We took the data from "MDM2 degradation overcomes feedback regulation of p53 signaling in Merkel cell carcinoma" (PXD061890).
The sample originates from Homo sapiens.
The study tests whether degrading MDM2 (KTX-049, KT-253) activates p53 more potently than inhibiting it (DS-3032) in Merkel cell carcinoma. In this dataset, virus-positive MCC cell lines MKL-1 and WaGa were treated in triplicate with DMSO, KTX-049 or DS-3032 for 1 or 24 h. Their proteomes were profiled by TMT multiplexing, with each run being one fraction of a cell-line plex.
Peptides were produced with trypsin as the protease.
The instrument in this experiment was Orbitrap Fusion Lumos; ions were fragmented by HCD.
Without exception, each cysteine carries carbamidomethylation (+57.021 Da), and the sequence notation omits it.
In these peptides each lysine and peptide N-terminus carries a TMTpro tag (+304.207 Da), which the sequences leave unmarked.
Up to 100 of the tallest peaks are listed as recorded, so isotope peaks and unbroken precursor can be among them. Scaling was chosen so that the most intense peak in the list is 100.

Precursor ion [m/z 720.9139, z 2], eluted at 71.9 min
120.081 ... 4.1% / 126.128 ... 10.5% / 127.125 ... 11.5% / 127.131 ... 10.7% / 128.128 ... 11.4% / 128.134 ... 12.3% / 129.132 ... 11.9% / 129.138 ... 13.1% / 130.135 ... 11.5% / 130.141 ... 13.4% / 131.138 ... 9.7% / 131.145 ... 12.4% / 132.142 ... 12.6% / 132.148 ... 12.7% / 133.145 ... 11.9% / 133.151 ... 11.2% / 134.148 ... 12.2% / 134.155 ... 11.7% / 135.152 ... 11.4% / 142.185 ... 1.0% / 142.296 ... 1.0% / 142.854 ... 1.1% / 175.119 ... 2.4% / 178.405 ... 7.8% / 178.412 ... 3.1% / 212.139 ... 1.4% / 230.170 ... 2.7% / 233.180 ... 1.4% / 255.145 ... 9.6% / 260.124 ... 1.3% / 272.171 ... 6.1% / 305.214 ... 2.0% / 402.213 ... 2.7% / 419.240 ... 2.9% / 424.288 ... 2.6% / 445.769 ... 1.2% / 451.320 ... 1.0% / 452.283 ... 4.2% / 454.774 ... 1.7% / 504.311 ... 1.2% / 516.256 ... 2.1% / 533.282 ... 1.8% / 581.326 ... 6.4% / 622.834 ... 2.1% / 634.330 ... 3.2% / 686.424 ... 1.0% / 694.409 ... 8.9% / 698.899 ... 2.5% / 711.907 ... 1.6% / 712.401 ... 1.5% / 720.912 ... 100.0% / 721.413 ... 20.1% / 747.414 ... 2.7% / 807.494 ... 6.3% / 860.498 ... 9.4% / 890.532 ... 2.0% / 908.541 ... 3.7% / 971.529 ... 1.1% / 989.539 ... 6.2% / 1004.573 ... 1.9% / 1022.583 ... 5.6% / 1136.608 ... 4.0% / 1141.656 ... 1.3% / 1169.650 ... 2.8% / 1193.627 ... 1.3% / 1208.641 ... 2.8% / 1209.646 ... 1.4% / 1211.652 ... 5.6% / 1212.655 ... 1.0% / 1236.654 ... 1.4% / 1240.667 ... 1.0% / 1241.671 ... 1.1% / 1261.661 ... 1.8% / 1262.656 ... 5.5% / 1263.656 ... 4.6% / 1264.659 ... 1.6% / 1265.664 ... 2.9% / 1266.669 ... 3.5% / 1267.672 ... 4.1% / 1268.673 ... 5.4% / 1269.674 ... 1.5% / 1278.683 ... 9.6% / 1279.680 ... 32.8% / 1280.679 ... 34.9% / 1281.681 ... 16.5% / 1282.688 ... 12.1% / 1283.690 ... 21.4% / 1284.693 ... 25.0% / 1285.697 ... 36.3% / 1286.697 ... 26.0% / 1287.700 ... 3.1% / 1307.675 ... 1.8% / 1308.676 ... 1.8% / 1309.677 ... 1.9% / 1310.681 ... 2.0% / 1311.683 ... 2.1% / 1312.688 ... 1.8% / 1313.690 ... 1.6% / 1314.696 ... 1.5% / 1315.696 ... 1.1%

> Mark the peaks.
y1 +R: 175.119
y2 +P: 272.171
y3 +F: 419.240
y4 +N: 533.282
y5 +T: 634.330
y6 +L: 747.414
y7 +L: 860.498
y8 +E: 989.539
b1 +F: 452.283
b2 +E: 581.326
b3 +L: 694.409
b4 +L: 807.494
b5 +T: 908.541
b6 +N: 1022.583
b7 +F: 1169.650
y2-NH3: 255.145
y3-NH3: 402.213
y4-NH3: 516.256
y8-H2O: 971.529
b5-H2O: 890.532
b6-H2O: 1004.573
a1: 424.288
a7: 1141.656
parent-H2O 2+: 711.907
parent 2+: 720.912
F immonium: 120.081
tag ion: 305.214
reporter ion: 126.128
reporter ion: 127.125
reporter ion: 127.131
reporter ion: 128.128
reporter ion: 128.134
reporter ion: 129.132
reporter ion: 129.138
reporter ion: 130.135
reporter ion: 130.141
reporter ion: 131.138
reporter ion: 131.145
reporter ion: 132.142
reporter ion: 132.148
reporter ion: 133.145
reporter ion: 133.151
reporter ion: 134.148
reporter ion: 134.155
reporter ion: 135.152
parent 2+ M+1: 721.413

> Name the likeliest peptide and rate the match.
FELLTNFPR - secure

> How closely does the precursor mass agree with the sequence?
Error +2.4 ppm vs. calculated m/z 720.9121.

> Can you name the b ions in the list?
b1, b2, b3, b4, b5, b6 and b7.

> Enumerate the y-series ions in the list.
y1, y2, y3, y4, y5, y6, y7 and y8.

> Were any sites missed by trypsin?
It has none.